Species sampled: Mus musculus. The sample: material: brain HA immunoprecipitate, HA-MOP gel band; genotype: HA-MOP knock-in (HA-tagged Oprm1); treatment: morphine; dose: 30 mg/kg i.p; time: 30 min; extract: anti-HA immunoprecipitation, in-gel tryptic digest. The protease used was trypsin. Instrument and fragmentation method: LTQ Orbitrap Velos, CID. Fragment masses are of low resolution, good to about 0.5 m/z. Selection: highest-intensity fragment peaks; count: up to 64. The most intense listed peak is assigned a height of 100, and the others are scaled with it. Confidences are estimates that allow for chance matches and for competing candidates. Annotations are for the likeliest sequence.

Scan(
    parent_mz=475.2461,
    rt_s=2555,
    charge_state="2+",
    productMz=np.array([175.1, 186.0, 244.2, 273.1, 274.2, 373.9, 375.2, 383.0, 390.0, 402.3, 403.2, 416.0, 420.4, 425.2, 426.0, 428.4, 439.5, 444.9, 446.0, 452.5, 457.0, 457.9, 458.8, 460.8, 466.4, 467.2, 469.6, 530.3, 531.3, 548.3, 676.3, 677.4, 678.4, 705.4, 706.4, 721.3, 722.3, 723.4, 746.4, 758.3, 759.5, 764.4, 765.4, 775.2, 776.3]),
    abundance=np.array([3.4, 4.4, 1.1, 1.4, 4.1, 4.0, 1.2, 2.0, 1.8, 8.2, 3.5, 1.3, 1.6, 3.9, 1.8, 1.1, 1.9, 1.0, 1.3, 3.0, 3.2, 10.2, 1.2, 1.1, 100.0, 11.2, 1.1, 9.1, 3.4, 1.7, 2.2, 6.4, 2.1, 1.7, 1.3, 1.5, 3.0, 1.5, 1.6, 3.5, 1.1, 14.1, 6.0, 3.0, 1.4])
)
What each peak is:
y1 +R 175.1
y2 +V 274.2
y3 +Q 402.3
y4 +Q 530.3
y5 +F 677.4
y6 +S 764.4
b2 +AN 186.0
b6 676.3
b7 +V 775.2
b7-NH3 758.3
parent-H2O++ 466.4
y5 M+1 678.4
b7-NH3 M+1 759.5
y6 M+1 765.4
b7 M+1 776.3
Sequences that fit:
#1 ANSFQQVR: 99%
Molecular formula: C40H64N14O13
Theoretical neutral mass: 948.4777 Da
Precursor mass error: -0.1 ppm
Share of listed intensity explained: 69%
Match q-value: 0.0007
Source protein: High affinity immunoglobulin gamma Fc receptor I (Fcgr1, P26151)
Taxon: Mus musculus
Order not shown by the fragments: A1-N2